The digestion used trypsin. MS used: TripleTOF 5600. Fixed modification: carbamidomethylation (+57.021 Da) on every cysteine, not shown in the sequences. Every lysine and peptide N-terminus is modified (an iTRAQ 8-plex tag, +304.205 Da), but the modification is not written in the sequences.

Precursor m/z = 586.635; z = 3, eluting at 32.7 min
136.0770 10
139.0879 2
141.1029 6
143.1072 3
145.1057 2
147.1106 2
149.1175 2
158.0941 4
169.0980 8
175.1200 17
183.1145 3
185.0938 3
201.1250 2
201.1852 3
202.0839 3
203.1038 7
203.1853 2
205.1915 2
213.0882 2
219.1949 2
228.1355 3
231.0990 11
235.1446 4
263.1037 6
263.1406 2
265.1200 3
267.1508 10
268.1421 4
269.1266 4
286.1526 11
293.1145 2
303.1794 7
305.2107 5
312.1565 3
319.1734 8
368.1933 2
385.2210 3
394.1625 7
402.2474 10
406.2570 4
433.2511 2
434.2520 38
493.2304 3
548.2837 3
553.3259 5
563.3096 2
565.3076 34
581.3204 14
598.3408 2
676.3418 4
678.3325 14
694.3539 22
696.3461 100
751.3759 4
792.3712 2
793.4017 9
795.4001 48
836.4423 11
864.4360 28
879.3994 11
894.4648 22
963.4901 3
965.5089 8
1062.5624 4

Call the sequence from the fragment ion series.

The precursor ion (m/z 586.635, charge 3+) has a neutral mass of 1756.883 Da.

y ions: C-terminus first, starting mass water plus a proton (19.018):
y1 175.1200: +156.1022 = R
y2 303.1794: +128.0594 = Q
y3 402.2474: +99.0680 = V
y4 565.3076: +163.0602 = Y
y5 694.3539: +129.0463 = E
y6 795.4001: +101.0462 = T
y7 894.4648: +99.0647 = V
y8 965.5089: +71.0441 = A
y9 1062.5624: +97.0535 = P
Remainder from the last y ion to MH+: 695.33 = an open gap

b ladder from the N-terminus, baseline proton = 1.007:
b1 434.2520: +433.2447 = E with the terminal +304.21
b2 581.3204: +147.0684 = F
b3 696.3461: +115.0257 = D
b4 793.4017: +97.0556 = P
b5 864.4360: +71.0343 = A
b6 963.4901: +99.0541 = V

Match: EFDPAVTEYVQR, calculated mass 1756.894 Da.

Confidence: almost certain, 99%
Fragment annotation: Y immonium (136.0770); internal-PA-CO (141.1029); y1-NH3 (158.0941); internal-PA (169.0980); y1 (175.1200); internal-VT-H2O (183.1145); internal-DP-CO (185.0938); internal-VT (201.1250); internal-TE-CO (203.1038); internal-DP (213.0882); internal-VQ (228.1355); internal-TE (231.0990); internal-YV-CO (235.1446); internal-FD (263.1037); internal-YV (263.1406); internal-EY-CO (265.1200); y2-NH3 (286.1526); internal-EY (293.1145); y2 (303.1794); whole tag (305.2107); y3-NH3 (385.2210); internal-TEY (394.1625); y3 (402.2474); a1 (406.2570); b1 (434.2520); internal-VTEY (493.2304); y4-NH3 (548.2837); a2 (553.3259); b2-H2O (563.3096); y4 (565.3076); b2 (581.3204); y5-H2O (676.3418); b3-H2O (678.3325); y5 (694.3539); b3 (696.3461); b4 (793.4017); y6 (795.4001); a5 (836.4423); b5 (864.4360); y7 (894.4648); b6 (963.4901); y8 (965.5089); y9 (1062.5624)